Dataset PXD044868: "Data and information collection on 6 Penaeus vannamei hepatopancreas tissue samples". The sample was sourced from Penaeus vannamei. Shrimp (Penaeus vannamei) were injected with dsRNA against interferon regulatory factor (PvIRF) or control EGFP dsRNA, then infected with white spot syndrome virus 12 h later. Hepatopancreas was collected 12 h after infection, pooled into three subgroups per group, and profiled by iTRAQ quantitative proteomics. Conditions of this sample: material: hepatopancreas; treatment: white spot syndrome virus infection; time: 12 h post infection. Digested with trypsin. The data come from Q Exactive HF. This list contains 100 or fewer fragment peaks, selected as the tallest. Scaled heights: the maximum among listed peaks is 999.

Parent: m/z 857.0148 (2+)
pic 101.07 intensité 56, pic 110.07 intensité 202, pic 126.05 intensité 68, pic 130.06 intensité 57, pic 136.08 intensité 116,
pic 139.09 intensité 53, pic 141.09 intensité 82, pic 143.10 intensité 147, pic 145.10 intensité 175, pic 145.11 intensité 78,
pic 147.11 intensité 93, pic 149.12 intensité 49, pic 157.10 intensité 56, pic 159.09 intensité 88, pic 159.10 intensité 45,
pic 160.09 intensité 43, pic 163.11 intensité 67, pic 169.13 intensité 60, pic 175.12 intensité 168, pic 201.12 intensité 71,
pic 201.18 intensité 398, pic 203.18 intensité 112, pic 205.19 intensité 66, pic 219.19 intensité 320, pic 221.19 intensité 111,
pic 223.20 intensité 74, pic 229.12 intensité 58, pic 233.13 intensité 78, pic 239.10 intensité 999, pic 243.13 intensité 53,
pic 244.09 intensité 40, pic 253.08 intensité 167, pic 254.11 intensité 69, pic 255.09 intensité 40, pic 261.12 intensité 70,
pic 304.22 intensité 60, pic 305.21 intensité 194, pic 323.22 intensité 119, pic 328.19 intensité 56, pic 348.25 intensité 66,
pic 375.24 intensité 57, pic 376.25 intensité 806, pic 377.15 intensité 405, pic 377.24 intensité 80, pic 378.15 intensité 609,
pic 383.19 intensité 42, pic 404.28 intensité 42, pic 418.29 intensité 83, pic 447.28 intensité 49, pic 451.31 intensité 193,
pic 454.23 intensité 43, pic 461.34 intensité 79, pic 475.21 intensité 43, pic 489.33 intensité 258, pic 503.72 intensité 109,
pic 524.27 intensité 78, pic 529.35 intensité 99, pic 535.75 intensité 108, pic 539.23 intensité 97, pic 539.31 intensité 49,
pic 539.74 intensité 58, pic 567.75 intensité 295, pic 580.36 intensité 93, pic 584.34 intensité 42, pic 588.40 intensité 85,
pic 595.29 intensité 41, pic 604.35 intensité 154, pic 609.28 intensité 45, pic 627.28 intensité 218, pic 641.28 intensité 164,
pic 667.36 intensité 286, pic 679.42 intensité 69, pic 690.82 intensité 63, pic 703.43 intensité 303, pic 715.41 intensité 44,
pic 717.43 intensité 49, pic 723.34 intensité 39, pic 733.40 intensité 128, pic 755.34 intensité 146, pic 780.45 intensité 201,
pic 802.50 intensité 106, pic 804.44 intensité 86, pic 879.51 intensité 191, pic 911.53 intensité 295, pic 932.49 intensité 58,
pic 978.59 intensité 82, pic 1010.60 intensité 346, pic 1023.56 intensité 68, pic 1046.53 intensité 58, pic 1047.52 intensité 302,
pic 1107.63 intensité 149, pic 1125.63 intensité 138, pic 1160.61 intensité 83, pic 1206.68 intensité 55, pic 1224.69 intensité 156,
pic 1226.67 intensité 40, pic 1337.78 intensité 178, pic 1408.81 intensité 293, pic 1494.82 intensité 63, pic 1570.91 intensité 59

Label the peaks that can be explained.
y1 +R 175.12, y5 529.35, y7 +GE 715.41, y9 +PV 911.53, y10 +V 1010.60, y11 +D 1125.63, y12 +V 1224.69, y13 +I 1337.78, b1 +[iTRAQ8plex]-A 376.25, b2 +I 489.33, b3 +V 588.40, b4 +D 703.43, b5 +V 802.50, y11-18 1107.63, y12-18 1206.68, a1 348.25, a2 461.34, int PVGE 383.19, int PVGEA 454.23

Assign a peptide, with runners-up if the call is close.
- [iTRAQ8plex]-AIVDVPVGEAILGR	0.99